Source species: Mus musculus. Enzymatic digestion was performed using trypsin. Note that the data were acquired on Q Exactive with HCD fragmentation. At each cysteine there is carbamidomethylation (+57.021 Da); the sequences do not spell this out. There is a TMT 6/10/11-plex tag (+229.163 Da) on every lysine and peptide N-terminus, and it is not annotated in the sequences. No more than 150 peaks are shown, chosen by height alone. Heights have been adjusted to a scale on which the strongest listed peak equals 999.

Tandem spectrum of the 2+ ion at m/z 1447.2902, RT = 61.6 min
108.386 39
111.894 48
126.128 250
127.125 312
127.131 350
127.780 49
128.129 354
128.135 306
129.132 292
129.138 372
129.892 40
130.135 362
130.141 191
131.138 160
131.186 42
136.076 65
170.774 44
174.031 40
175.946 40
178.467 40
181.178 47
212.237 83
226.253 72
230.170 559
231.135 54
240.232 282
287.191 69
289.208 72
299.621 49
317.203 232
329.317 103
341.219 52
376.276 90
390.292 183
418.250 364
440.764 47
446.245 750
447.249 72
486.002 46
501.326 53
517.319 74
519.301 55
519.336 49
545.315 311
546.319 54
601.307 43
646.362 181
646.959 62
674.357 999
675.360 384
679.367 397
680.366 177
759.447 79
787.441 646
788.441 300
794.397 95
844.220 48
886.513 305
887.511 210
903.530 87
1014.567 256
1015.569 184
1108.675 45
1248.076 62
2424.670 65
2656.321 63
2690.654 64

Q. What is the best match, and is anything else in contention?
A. {"SEVELVQIVIDGVNYLVDCE[Methyl]K": "90%"}

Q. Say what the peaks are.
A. 376.276 y1, 519.336 y2, 679.367 y3, 794.397 y4, 317.203 b1, 446.245 b2, 545.315 b3, 674.357 b4, 787.441 b5, 886.513 b6, 1014.567 b7, 501.326 y2-H2O, 289.208 a1, 418.250 a2, 517.319 a3, 646.362 a4, 759.447 a5, 341.219 int(LVQ), 136.076 imm Y, 230.170 intact tag, 126.128 tag reporter, 127.125 tag reporter, 127.131 tag reporter, 128.129 tag reporter, 128.135 tag reporter, 129.132 tag reporter, 129.138 tag reporter, 130.135 tag reporter, 130.141 tag reporter, 131.138 tag reporter, 447.249 b2 M+1, 546.319 b3 M+1, 675.360 b4 M+1, 680.366 y3 M+1, 788.441 b5 M+1, 887.511 b6 M+1, 1015.569 b7 M+1

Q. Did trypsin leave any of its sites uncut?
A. Missed cleavages: none.

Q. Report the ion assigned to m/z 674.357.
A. m/z 674.357 is labelled b4, which refers to the first 4 residues (SEVE), charge 1+.

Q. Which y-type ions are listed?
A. y1, y2, y3 and y4.